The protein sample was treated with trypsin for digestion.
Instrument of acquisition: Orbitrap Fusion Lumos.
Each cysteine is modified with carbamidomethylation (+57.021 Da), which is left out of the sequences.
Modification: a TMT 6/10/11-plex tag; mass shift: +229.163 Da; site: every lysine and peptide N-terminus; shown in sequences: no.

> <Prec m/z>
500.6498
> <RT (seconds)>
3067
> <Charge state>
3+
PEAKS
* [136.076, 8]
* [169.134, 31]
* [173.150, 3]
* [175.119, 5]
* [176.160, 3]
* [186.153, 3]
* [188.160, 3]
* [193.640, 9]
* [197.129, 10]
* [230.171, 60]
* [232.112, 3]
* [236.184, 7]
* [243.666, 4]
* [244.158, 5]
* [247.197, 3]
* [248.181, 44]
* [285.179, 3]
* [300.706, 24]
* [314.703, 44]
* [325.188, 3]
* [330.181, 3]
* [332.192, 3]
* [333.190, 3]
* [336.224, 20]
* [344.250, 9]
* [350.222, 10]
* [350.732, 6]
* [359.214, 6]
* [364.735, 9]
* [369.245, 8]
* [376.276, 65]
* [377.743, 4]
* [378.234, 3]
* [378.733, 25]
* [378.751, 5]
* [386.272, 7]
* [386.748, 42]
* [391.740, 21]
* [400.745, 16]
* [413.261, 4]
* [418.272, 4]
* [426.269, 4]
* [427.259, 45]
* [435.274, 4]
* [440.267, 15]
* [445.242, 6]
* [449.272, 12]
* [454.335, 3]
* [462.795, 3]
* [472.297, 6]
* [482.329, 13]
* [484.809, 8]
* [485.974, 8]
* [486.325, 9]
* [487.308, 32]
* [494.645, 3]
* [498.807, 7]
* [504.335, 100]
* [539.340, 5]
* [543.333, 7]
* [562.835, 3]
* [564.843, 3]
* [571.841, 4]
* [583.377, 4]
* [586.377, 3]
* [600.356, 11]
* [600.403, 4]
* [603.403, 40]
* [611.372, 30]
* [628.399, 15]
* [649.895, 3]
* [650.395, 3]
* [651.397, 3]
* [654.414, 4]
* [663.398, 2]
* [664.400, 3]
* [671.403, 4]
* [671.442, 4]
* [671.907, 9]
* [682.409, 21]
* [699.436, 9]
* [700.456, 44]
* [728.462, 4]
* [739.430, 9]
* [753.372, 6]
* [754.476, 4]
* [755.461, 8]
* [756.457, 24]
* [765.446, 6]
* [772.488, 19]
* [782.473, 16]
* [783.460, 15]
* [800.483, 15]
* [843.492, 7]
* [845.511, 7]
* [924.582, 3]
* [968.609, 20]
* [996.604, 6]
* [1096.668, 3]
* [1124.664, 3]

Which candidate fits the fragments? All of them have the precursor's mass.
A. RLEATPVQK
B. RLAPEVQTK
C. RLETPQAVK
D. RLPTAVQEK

The answer is A, RLEATPVQK.

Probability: 99%
Peak annotations:
- y_2, 504.335
- y_1, 376.276
- tag ion, 230.171
- b_3²⁺, 314.703
- y_4, 700.456
- y_3, 603.403
- y_2-NH3, 487.308
- internal-PV-CO, 169.134
- b_3-NH3, 611.372
- b_4-NH3, 682.409
- b_5-H2O²⁺, 391.740
- a_7, 968.609
- a_5, 772.488
- b_5-H2O, 782.473
- b_5²⁺, 400.745
- b_5-NH3, 783.460
- b_3, 628.399
- b_6-H2O²⁺, 440.267
- b_5, 800.483
- b_2-NH3, 482.329
- b_6²⁺, 449.272
- internal-PV, 197.129
- b_4²⁺, 350.222
- b_1²⁺, 193.640
- b_4, 699.436
- y_2-H2O, 486.325
- b_1, 386.272
- b_7²⁺, 498.807
- b_7, 996.604
- y_4²⁺, 350.732
- y_2-NH3²⁺, 244.158
- a_3, 600.403
- a_4, 671.442
- internal-PVQ, 325.188
- parent-H2O³⁺, 494.645
- y_3-NH3, 586.377
- b_8, 1124.664
- b_8²⁺, 562.835
- a_8, 1096.668